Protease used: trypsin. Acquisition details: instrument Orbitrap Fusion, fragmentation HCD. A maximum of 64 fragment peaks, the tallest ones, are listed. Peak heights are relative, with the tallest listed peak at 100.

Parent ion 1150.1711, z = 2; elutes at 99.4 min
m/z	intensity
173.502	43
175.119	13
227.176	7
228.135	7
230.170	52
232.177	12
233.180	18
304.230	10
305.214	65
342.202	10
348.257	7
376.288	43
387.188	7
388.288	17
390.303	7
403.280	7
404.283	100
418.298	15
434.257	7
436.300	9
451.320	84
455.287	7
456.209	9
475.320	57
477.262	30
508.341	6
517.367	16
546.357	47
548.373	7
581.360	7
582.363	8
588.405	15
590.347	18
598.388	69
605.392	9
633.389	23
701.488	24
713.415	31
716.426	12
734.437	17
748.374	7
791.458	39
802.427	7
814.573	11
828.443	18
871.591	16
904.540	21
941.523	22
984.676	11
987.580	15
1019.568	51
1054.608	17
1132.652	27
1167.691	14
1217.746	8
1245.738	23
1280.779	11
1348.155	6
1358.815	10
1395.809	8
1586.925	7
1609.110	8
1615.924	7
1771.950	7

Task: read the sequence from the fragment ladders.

A precursor at m/z 1150.1711 with charge 2+ means a neutral mass of 2298.328 Da.

Starting from water plus a proton (19.018), the y series reads from the C-terminus:
y1 451.320: +432.302 = K(+304.21)
y2 598.388: +147.068 = F
y3 713.415: +115.027 = D
y4 828.443: +115.028 = D
y5 941.523: +113.080 = L/I
y6 1054.608: +113.085 = L/I
y7 1167.691: +113.083 = L/I
y8 1280.779: +113.088 = L/I
y9 1395.809: +115.030 = D
Step from the final y ion to the whole peptide (MH+): 903.53 = an unassigned stretch

Take a proton (1.007) as the start and read the b series from the N-terminus:
b1 404.283: +403.276 = V with the terminal +304.21
b2 475.320: +71.037 = A
b3 546.357: +71.037 = A
b4 633.389: +87.032 = S
b5 734.437: +101.048 = T
b6 791.458: +57.021 = G
b7 904.540: +113.082 = L/I
b8 1019.568: +115.028 = D
b9 1132.652: +113.084 = L/I
b10 1245.738: +113.086 = L/I
b11 1358.815: +113.077 = L/I
b13 1586.925: +228.110 = a gap consistent with D + L/I, or E + V, or M + P
Whole peptide (MH+, less water) minus the last b ion: 694.40 = an unassigned stretch

(tmtpro)-VAASTGIDLLLLDDFK(tmtpro), calculated mass 2298.333 Da, is the peptide that was matched. These steps cannot tell L from I.

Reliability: 0.99
What each peak is: 227.18 (LL internal) | 305.21 (intact tag) | 342.20 (IDL internal) | 376.29 (a1) | 387.19 (TGID internal) | 404.28 (b1) | 451.32 (y1) | 455.29 (IDLL internal) | 475.32 (b2) | 546.36 (b3) | 581.36 (y2-NH3) | 598.39 (y2) | 605.39 (a4) | 633.39 (b4) | 713.42 (y3) | 716.43 (b5-H2O) | 734.44 (b5) | 791.46 (b6) | 828.44 (y4) | 904.54 (b7) | 941.52 (y5) | 1019.57 (b8) | 1054.61 (y6) | 1132.65 (b9) | 1167.69 (y7) | 1217.75 (a10) | 1245.74 (b10) | 1280.78 (y8) | 1358.82 (b11) | 1395.81 (y9) | 1586.93 (b13)